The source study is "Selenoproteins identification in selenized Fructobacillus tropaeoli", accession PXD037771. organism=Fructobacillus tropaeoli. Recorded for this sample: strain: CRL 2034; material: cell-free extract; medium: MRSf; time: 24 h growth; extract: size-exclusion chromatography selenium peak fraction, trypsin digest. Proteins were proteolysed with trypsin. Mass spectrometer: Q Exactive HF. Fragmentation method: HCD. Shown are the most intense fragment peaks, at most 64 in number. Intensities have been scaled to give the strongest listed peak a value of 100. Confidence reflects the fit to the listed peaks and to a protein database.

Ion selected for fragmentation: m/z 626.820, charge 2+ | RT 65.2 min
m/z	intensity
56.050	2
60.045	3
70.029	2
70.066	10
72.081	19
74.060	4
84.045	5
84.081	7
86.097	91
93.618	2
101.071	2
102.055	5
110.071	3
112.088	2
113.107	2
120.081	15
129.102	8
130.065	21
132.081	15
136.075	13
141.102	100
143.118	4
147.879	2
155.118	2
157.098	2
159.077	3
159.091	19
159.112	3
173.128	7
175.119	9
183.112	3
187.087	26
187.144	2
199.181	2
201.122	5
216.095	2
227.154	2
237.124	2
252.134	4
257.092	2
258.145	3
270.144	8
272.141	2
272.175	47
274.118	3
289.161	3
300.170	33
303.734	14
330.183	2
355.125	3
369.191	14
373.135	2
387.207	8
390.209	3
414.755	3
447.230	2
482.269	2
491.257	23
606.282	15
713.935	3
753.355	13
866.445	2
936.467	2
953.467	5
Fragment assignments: 60.05 (S immonium), 74.06 (T immonium), 86.10 (L/I immonium), 112.09 (R-NH3 immonium), 120.08 (F immonium), 159.09 (W immonium), 173.13 (int(SL-CO)), 175.12 (y1), 183.11 (int(SL-H2O)), 201.12 (int(SL)), 272.18 (a2), 274.12 (int(WS)), 289.16 (y2), 300.17 (b2), 369.19 (b3-H2O), 387.21 (b3), 390.21 (y3), 482.27 (b4-H2O), 491.26 (y4), 606.28 (y5), 753.36 (y6), 866.45 (y7), 953.47 (y8)
Best match: LWSLFDTTNR
ID confidence: firm
PTMs: none
Chemical formula: C57H85N15O17
Theoretical neutral mass: 1251.6248 Da
Bonds covered: 8 of 9
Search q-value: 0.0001
Protein: Phosphoketolase (FTRO_0080320, A0A3F3H105)
Measured neutral mass: 1251.625 Da
Residues whose order the peaks leave open: L1-W2